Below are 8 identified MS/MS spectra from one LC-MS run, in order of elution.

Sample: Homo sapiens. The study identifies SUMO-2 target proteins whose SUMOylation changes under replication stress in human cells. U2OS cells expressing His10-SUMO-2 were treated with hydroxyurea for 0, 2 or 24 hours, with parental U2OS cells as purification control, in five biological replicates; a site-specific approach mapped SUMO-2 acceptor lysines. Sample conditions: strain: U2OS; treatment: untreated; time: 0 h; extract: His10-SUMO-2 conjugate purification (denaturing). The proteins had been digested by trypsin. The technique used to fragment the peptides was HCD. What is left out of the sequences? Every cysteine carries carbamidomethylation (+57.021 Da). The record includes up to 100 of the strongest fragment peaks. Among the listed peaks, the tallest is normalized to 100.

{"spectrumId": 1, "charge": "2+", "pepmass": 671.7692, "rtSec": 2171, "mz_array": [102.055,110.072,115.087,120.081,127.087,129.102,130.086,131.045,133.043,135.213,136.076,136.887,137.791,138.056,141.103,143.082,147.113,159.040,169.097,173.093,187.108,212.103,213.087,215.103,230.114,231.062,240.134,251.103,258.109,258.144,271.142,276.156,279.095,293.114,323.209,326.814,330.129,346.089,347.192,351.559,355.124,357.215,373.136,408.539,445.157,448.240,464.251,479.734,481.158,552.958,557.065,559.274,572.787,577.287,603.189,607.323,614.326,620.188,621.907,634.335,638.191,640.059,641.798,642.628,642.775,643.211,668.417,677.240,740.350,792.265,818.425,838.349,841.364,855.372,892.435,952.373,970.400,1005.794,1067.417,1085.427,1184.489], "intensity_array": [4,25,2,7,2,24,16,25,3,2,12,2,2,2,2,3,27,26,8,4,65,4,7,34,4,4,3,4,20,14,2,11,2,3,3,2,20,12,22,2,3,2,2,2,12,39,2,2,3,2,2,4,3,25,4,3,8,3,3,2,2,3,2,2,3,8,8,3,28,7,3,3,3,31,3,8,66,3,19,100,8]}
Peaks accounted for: y1 +K (147.113); y2 +E (276.156); y3 +A (347.192); y4 +T (448.240); y5 +E (577.287); y6 +Y (740.350); y7 +D (855.372); y8 +D (970.400); y9 +D (1085.427); y10 +V (1184.489); b1 +(+43.01)-D (159.040); b2 +V (258.109); b3 +D (373.136); b5 +DD (603.189); y1-H2O (129.102); y1-NH3 (130.086); y2-H2O (258.144); y5-H2O (559.274); y7-NH3 (838.349); y9-H2O (1067.417); b3-H2O (355.124); a1 (131.045); a2 (230.114); internal TA (173.093); internal VD-CO (187.108); internal VD (215.103); internal DD (231.062); internal DY-CO (251.103); internal DY (279.095); internal YE (293.114); internal VDD (330.129); internal DDD (346.089); internal VDDD (445.157); imm. E (102.055); imm. Y (136.076)
Best match: (+43.01)-DVDDDYETAEK
Confidence: almost certain, 99%
Cleavages seen: 10 of 10
Protein: AT-rich interactive domain-containing protein 4A (ARID4A, P29374)
Organism: Homo sapiens

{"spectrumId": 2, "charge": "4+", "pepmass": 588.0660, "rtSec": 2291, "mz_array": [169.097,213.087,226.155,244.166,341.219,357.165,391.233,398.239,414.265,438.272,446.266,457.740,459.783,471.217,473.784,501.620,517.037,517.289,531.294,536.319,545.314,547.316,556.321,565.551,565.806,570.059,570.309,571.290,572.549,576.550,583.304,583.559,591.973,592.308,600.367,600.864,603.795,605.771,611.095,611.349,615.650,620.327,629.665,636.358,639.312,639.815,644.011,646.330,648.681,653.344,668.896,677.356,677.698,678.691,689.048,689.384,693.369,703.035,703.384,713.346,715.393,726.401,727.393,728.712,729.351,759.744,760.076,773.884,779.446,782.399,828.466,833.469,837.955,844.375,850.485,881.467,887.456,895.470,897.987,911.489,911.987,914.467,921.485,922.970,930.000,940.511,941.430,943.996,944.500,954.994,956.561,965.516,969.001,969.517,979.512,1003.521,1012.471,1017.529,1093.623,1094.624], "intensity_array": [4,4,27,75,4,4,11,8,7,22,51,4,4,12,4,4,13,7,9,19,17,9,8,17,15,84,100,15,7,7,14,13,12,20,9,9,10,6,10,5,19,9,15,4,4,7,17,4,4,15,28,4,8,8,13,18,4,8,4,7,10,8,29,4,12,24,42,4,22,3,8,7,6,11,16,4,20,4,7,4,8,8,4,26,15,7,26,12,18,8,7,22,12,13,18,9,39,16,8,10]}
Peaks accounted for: y2 +PK (244.166); y3 +F (391.233); y9 2+ (536.319); y10 2+ +K (600.367); y11 2+ +H (668.896); y11 3+ (446.266); y12 2+ +D (726.401); y14 2+ +TL (833.469); y15 2+ +E (897.987); y17 3+ +NR (689.048); y17 4+ (517.037); y18 3+ +D (727.393); y19 3+ +P (759.744); y19 4+ (570.059); b2 +AP (169.097); b9 (1012.471); b11 2+ +HK (639.312); b16 2+ (922.970); b16 3+ (615.650); b17 2+ +I (979.512); b17 3+ (653.344); y2-H2O (226.155); y8-H2O (956.561); b16-NH3 2+ (914.467); precursor-NH3 4+ (583.559); y17 4+ 13C (517.289); y19 4+ 13C (570.309); y10 2+ 13C (600.864); b11 2+ 13C (639.815); y17 3+ 13C (689.384); y19 3+ 13C (760.076)
Best match: APDNRETLDHKPRVTNIFPK picked at isotope +1
Confidence: highly likely, 90%
Cleavages seen: 12 of 19
Protein: Dolichyl-diphosphooligosaccharide--protein glycosyltransferase subunit STT3B (STT3B, Q8TCJ2)
Organism: Homo sapiens

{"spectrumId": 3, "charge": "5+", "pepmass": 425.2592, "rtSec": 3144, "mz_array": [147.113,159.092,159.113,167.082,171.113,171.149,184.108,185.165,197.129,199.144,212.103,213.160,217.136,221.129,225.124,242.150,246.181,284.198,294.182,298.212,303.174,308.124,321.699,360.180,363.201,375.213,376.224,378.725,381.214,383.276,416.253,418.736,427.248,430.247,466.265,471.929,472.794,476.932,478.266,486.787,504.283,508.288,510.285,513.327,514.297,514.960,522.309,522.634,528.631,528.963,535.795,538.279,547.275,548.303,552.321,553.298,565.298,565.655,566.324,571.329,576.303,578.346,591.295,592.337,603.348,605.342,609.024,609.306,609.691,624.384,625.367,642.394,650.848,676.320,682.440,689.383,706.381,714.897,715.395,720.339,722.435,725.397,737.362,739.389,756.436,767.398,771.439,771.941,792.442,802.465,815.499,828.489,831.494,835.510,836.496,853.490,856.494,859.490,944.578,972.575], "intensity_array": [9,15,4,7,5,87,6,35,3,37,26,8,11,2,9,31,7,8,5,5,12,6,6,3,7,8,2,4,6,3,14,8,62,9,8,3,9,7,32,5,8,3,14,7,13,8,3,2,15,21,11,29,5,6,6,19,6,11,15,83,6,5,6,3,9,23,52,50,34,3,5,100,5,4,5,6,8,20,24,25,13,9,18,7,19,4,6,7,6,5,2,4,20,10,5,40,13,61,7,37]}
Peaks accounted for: y1 +K (147.113); y5 (642.394); y5 2+ (321.699); y6 +N (756.436); y6 2+ (378.725); y7 +P (853.490); y7 2+ (427.248); y12 2+ (714.897); y12 3+ (476.932); y13 2+ +L (771.439); y14 3+ +L (552.321); y15 2+ +G (856.494); y15 3+ (571.329); y16 3+ +L (609.024); b2 +VV (199.144); b3 +V (298.212); y5-H2O (624.384); y5-NH3 (625.367); y7-NH3 2+ (418.736); y12-NH3 2+ (706.381); a2 (171.149); internal LGL (284.198); internal PRGQH (576.303); y12 2+ 13C (715.395); y13 2+ 13C (771.941)
Best match: VVVLGLLPRGQHPNPLREK
Confidence: almost certain, 99%
Cleavages seen: 10 of 18
Protein: Platelet-activating factor acetylhydrolase IB subunit alpha1 (PAFAH1B3, Q15102)
Organism: Homo sapiens

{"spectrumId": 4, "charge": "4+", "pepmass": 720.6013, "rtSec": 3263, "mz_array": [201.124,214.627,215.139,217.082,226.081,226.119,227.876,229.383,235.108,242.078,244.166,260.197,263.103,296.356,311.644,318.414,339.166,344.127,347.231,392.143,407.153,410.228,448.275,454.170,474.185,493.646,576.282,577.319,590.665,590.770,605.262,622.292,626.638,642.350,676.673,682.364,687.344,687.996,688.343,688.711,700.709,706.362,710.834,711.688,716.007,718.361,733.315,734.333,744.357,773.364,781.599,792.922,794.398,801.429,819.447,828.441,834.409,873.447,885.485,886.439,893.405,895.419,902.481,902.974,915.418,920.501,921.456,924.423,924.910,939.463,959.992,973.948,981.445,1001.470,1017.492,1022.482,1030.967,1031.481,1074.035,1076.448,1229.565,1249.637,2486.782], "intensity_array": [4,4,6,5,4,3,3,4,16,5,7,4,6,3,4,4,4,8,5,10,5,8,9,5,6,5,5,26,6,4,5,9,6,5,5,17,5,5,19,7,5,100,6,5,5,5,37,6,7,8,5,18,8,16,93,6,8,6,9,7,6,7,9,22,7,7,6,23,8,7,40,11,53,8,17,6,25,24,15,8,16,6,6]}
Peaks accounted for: y3 +TVK (347.231); y4 +T (448.275); y5 +E (577.319); y6 +E (706.362); y7 +L (819.447); y7 2+ (410.228); y16 2+ (902.481); y17 2+ +D (959.992); y19 2+ +PM (1074.035); b5 (605.262); b6 +Q (733.315); b9 +PMD (1076.448); b16 2+ (924.423); b17 2+ +N (981.445); b18 2+ +V (1030.967); y6-H2O (688.343); y7-H2O (801.429); b16-H2O 2+ (915.418); internal TV (201.124); internal SE (217.082); internal QP (226.119); internal PMD (344.127); internal SEEQ (474.185)
Best match: MKSEEQPMDLENRSTANVLEETTVK
Confidence: highly likely, 90%
Cleavages seen: 11 of 24
Protein: Remodeling and spacing factor 1 (RSF1, Q96T23)
Organism: Homo sapiens

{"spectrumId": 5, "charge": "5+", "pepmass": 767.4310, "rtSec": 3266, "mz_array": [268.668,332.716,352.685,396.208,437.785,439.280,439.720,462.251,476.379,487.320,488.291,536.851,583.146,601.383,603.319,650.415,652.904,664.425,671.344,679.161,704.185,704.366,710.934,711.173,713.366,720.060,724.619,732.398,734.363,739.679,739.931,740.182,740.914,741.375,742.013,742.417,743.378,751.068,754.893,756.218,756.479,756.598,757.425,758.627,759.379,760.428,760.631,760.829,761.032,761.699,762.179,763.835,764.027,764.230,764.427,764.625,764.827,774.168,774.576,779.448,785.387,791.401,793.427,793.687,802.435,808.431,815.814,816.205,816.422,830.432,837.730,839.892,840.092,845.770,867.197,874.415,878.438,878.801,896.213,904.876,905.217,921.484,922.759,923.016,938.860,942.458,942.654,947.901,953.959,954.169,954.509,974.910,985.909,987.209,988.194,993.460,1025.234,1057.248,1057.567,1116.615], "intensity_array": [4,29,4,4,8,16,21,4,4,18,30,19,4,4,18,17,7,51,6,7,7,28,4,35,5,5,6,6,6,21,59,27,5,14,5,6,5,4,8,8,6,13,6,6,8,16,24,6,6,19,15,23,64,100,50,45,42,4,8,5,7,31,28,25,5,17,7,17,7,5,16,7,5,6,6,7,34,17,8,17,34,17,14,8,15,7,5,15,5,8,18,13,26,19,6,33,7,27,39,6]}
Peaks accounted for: y4 (488.291); y5 +D (603.319); y6 +T (704.366); y6 2+ (352.685); y7 +S (791.401); y7 2+ (396.208); y8 +S (878.438); y8 2+ (439.720); y9 +D (993.460); y26 3+ (954.169); y27 3+ +V (987.209); y29 3+ +PL (1057.248); b4 (439.280); b5 2+ +P (268.668); b6 +K (664.425); b6 2+ (332.716); b8 2+ +PL (437.785); b9 2+ +V (487.320); b10 2+ +V (536.851); b12 2+ +QV (650.415); b24 3+ (867.197); b25 3+ +L (904.876); b27 3+ +QD (985.909); precursor-H2O 5+ (763.835); precursor-NH3 5+ (764.027); precursor-NH3 5+ 13C (764.230); precursor-NH3 5+ 13C2 (764.427); precursor-NH3 5+ 13C3 (764.625); b25 3+ 13C (905.217); y26 3+ 13C (954.509)
Best match: RGPKPKPLVVQVPTFARRSNVLTGLQDSSTDNRAK
Confidence: highly likely, 90%
Cleavages seen: 15 of 34
Protein: E3 SUMO-protein ligase CBX4 (CBX4, O00257)
Organism: Homo sapiens

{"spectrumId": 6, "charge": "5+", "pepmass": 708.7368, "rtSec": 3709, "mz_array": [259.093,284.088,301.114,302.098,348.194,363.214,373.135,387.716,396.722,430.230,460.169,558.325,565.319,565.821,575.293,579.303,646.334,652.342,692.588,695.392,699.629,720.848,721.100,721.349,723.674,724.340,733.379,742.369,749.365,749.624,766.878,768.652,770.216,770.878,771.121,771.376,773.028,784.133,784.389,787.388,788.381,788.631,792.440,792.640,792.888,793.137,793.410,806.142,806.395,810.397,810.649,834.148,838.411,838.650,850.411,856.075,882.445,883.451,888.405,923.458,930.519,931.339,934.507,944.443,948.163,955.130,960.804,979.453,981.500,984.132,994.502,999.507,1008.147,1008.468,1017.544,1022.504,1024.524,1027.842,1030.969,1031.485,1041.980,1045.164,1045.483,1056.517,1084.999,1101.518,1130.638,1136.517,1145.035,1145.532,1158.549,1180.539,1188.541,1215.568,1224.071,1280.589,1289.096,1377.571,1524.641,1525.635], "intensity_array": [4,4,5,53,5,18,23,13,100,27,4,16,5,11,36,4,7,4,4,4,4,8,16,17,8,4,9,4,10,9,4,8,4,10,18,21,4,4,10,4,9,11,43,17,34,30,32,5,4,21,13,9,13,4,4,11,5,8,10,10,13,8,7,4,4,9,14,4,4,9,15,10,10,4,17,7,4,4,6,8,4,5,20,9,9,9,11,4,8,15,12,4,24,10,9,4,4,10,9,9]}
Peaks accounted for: y4 (430.230); y5 +K (558.325); y6 +H (695.392); y6 2+ (348.194); y7 +P (792.440); y7 2+ (396.722); y9 +SD (994.502); y14 2+ (810.397); y20 2+ (1084.999); y20 3+ (723.674); y21 2+ +F (1158.549); y23 3+ +HL (856.075); y26 3+ +NSL (960.804); y29 3+ +SSL (1056.517); b2 +(+43.01)-EE (302.098); b3 +A (373.135); b4 +S (460.169); y7-H2O 2+ (387.716); b2-H2O (284.088); b13-H2O 2+ (720.848); internal PHK (363.214); internal PHKPD (575.293); internal PHKPDA (646.334)
Best match: (+43.01)-EEASSLNSLHLFSSSSNSHNNFISDPHKPDAK
Confidence: highly likely, 90%
Cleavages seen: 13 of 31
Protein: Zinc finger protein 644 (ZNF644, Q9H582)
Organism: Homo sapiens

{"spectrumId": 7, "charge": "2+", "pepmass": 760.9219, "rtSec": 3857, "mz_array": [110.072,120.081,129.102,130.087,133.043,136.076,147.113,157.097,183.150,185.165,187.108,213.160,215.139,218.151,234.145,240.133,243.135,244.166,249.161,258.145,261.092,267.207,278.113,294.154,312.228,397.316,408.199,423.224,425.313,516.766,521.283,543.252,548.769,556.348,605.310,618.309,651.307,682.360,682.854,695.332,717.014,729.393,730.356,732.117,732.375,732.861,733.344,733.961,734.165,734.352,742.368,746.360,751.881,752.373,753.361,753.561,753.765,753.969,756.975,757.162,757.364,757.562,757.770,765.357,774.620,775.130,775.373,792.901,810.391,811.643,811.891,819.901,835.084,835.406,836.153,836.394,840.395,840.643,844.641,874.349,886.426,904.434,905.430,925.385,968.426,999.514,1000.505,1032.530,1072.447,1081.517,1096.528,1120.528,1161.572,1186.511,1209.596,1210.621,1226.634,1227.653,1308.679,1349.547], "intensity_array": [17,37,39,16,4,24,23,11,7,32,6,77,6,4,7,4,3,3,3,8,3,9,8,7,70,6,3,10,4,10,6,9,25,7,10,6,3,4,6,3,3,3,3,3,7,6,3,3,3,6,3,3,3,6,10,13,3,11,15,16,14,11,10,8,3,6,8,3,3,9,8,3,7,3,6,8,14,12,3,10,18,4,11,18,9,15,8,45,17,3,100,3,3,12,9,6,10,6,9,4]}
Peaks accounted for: y1 +K (147.113); y8 (1096.528); y8 2+ (548.769); y9 2+ +I (605.310); y10 +V (1308.679); b2 +VL (213.160); b3 +V (312.228); b4 +I (425.313); y1-H2O (129.102); y1-NH3 (130.087); y8-CH4SO (1032.530); y8-CH4SO 2+ (516.766); a2 (185.165); a4 (397.316); imm. F (120.081); imm. C(cam) (133.043)
Best match: VLVIPICFREM(+15.99)K
Confidence: highly likely, 90%
Cleavages seen: 4 of 11
Protein: Leucine-rich repeat and calponin homology domain-containing protein 1 (LRCH1, Q9Y2L9)
Organism: Homo sapiens

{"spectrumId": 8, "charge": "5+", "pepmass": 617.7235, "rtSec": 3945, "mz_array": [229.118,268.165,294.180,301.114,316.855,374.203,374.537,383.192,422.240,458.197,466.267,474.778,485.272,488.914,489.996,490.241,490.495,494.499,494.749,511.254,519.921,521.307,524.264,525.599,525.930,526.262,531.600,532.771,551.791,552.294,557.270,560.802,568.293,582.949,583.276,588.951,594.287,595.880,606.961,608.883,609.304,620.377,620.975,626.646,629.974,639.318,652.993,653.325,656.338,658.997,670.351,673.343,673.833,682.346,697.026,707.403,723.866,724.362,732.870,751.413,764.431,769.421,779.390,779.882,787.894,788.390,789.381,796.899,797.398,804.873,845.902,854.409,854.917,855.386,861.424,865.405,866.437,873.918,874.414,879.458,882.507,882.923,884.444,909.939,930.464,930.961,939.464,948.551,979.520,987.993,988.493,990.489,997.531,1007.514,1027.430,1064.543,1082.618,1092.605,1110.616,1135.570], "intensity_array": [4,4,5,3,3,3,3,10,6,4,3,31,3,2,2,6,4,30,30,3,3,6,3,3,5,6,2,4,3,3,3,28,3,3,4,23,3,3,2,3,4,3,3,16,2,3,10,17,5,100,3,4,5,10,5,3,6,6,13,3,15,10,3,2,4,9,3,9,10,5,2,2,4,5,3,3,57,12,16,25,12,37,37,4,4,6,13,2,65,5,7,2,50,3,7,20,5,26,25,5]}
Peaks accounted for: y8 (948.551); y8 2+ (474.778); y8 3+ (316.855); y10 2+ +GD (560.802); y10 3+ (374.203); y12 2+ +QD (682.346); y13 2+ +T (732.870); y13 3+ (488.914); y14 2+ +Q (796.899); y14 3+ (531.600); y15 2+ +D (854.409); y16 2+ +G (882.923); y16 3+ (588.951); y17 2+ +L (939.464); y17 3+ (626.646); y18 2+ +P (987.993); y18 3+ (658.997); b2 +EV (229.118); b7 (769.421); b8 +D (884.444); b9 +L (997.531); b10 +L (1110.616); y8-NH3 2+ (466.267); y10-H2O 2+ (551.791); y10-NH3 2+ (552.294); y11-H2O 2+ (609.304); y12-H2O 2+ (673.343); y12-NH3 2+ (673.833); y13-H2O 2+ (723.866); y13-NH3 2+ (724.362); y14-H2O 2+ (787.894); y14-NH3 2+ (788.390); y15-NH3 2+ (845.902); y16-H2O 2+ (873.918); y16-NH3 2+ (874.414); y17-H2O 2+ (930.464); b7-H2O (751.413); b8-H2O (866.437); b9-H2O (979.520); b10-H2O (1092.605); a10 (1082.618); internal PLG (268.165); internal GDQ (301.114); internal PLGD (383.192); internal RADD (458.197); internal PLGDQ (511.254); y10 3+ 13C (374.537); y14 2+ 13C (797.398); y15 2+ 13C (854.917); y17-H2O 2+ 13C (930.961); y18 2+ 13C (988.493)
Best match: EVVVRADDLLPLGDQTQDGDFGSRLRGR
Confidence: highly likely, 90%
Cleavages seen: 13 of 27
Protein: U4/U6.U5 tri-snRNP-associated protein 1 (SART1, O43290)
Organism: Homo sapiens